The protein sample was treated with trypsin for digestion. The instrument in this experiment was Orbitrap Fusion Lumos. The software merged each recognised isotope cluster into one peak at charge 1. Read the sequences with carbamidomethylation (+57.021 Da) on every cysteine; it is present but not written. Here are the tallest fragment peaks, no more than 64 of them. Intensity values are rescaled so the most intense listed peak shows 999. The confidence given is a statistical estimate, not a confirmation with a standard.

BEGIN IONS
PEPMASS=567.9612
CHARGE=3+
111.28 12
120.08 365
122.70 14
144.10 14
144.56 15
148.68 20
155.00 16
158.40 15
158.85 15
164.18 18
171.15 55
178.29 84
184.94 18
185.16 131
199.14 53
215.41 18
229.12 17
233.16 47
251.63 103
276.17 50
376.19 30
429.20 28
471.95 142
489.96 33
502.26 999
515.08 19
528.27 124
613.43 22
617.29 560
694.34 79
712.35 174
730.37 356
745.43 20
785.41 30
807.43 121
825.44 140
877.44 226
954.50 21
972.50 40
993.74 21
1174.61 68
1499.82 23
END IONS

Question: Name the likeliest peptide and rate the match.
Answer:
#1 VVEEAPSIFLDPETR (very high)

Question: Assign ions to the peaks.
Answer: 120.08 imm. F | 171.15 a2 | 199.14 b2 | 229.12 int(VE) | 251.63 y4++ | 276.17 y2 | 376.19 int(FLD) | 429.20 int(VEEA) | 502.26 y4 | 528.27 b5 | 617.29 y5 | 694.34 b7-H2O | 712.35 b7 | 730.37 y6 | 807.43 b8-H2O | 825.44 b8 | 877.44 y7 | 954.50 b9-H2O | 972.50 b9 | 1174.61 y10

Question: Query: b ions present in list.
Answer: b2, b5, b7, b8 and b9.

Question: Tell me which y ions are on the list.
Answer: y2, y4, y5, y6, y7 and y10.

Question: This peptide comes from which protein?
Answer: Propionyl-CoA carboxylase alpha chain, mitochondrial (Pcca, Q91ZA3), residues 295 to 309.

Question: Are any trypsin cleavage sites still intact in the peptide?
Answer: No.